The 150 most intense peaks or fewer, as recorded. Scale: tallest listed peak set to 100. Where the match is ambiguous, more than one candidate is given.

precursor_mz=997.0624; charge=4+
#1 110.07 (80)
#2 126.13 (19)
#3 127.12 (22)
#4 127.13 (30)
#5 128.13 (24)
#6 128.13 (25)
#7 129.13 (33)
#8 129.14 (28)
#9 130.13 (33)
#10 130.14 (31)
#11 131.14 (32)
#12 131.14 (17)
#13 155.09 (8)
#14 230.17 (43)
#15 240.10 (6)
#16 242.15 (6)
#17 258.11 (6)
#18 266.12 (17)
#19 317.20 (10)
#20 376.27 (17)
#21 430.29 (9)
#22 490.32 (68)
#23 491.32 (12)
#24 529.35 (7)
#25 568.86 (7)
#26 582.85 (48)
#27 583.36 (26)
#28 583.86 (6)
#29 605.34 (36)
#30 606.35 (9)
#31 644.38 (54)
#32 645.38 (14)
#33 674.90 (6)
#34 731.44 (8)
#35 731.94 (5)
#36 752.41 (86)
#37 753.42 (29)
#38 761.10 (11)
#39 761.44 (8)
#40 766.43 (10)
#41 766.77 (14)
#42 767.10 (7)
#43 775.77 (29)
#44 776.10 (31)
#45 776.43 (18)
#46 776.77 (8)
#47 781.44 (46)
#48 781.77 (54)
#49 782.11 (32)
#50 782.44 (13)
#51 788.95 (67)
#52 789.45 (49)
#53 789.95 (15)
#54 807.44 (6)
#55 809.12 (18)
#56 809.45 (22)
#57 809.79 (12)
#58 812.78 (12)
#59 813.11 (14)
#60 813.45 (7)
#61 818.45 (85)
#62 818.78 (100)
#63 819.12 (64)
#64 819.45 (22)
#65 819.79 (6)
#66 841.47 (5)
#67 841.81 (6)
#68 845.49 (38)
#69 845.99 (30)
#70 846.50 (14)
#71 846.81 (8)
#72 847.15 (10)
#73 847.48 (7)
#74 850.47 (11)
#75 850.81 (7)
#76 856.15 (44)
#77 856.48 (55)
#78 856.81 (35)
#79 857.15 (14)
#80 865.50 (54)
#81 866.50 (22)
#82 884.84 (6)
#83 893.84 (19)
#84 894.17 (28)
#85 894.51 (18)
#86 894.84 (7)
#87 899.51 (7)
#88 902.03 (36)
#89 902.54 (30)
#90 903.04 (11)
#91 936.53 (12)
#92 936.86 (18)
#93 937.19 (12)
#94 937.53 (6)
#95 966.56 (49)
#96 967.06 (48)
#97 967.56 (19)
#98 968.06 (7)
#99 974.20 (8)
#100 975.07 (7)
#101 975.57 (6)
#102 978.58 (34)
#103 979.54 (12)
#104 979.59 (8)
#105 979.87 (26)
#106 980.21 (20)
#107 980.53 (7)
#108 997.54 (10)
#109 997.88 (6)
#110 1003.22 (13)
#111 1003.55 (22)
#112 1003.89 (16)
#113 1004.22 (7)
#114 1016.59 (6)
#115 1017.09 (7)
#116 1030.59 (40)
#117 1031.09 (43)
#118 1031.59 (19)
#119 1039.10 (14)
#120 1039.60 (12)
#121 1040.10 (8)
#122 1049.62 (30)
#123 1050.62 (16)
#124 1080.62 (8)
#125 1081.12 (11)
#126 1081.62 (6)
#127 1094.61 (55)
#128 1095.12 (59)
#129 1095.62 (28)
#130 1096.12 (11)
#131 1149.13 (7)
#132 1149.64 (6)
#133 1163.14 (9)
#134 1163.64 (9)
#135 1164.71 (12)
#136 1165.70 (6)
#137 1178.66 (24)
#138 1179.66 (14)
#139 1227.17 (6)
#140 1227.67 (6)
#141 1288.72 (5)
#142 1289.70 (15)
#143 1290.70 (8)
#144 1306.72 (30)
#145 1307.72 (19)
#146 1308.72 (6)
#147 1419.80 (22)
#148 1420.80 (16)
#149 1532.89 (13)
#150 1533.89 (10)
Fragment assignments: 818.78 b17+++ 13C | 752.41 y4 | 818.45 b17+++ | 110.07 H immonium | 490.32 y2 | 788.95 b10++ | 819.12 b17+++ 13C2 | 1095.12 b15++ 13C | 856.48 b18+++ 13C | 1094.61 b15++ | 644.38 b4 | 865.50 y5 | 789.45 b10++ 13C | 966.56 b13++ | 582.85 b6++ | 967.06 b13++ 13C | 856.15 b18+++ | 230.17 tag ion | 1031.09 b14++ 13C | 1030.59 b14++ | 845.49 b11++ | 902.03 b12++ | 605.34 y3 | 856.81 b18+++ 13C2 | 978.58 y6 | 129.13 reporter ion | 130.13 reporter ion | 131.14 reporter ion | 776.10 b16+++ 13C | 130.14 reporter ion | 1306.72 y9 | 845.99 b11++ 13C | 902.54 b12++ 13C | 127.13 reporter ion | 1049.62 y7 | 775.77 b16+++ | 753.42 y4 13C | 129.14 reporter ion | 1095.62 b15++ 13C2 | 894.17 b19+++ 13C | 979.87 b21+++ 13C | 583.36 b6++ 13C | 128.13 reporter ion | 1178.66 y8 | 128.13 reporter ion | 866.50 y5 13C | 819.45 b17+++ 13C3 | 1003.55 b22+++ 13C | 1419.80 y10 | 127.12 reporter ion | 980.21 b21+++ 13C2 | 1307.72 y9 13C | 1031.59 b14++ 13C2 | 893.84 b19+++ | 126.13 reporter ion | 967.56 b13++ 13C2 | 894.51 b19+++ 13C2 | 776.43 b16+++ 13C2 | 936.86 b20+++ 13C | 266.12 QH internal | 131.14 reporter ion | 376.27 y1 | 1420.80 y10 13C | 1003.89 b22+++ 13C2 | 1050.62 y7 13C | 1289.70 y9-NH3 | 789.95 b10++ 13C2 | 857.15 b18+++ 13C3 | 645.38 b4 13C | 1179.66 y8 13C | 846.50 b11++ 13C2 | 1532.89 y11 | 1003.22 b22+++ | 979.54 b21+++ | 936.53 b20+++ | 937.19 b20+++ 13C2 | 491.32 y2 13C | 1164.71 b6 | 1096.12 b15++ 13C3 | 903.04 b12++ 13C2 | 317.20 b1 | 1533.89 y11 13C | 430.29 b2 | 1163.64 b16++ 13C | 606.35 y3 13C | 1163.14 b16++ | 776.77 b16+++ 13C3 | 1290.70 y9-NH3 13C | 731.44 b9++ | 979.59 y6 13C | 894.84 b19+++ 13C3 | 1004.22 b22+++ 13C3 | 899.51 y13++ | 529.35 b3 | 968.06 b13++ 13C3 | 583.86 b6++ 13C2 | 1227.67 b17++ 13C | 937.53 b20+++ 13C3 | 1308.72 y9 13C2 | 807.44 b5 | 674.90 b8++ | 240.10 EQ-H2O internal | 258.11 EQ internal | 242.15 QL internal | 1165.70 b6 13C | 1227.17 b17++ | 1288.72 y9-H2O | 731.94 b9++ 13C
Candidates:
1. (+229.16)-SIVDYK(+229.16)PSLDLLEQQHQLIQEALIFDNK(+229.16) (near certain)
Modifications: a TMT 6/10/11-plex tag on the N-terminus, a TMT 6/10/11-plex tag on K6 and a TMT 6/10/11-plex tag on K28 | Chemical formula: C173[13C]12H297N40[15N]3O53 | Theoretical neutral mass: 3984.2181 Da | Precursor mass error: +0.6 ppm | Bond coverage: 26 of 27 | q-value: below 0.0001 | Protein: Alpha-actinin-4 (Actn4, P57780)

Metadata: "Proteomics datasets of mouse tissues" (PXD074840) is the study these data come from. This sample is of Mus musculus origin. Sample conditions: strain: C57BL/6N; sex: male and female mixed in TMT set. The proteins had been digested by trypsin. Mass spectrometer Orbitrap Exploris 240, fragmentation HCD.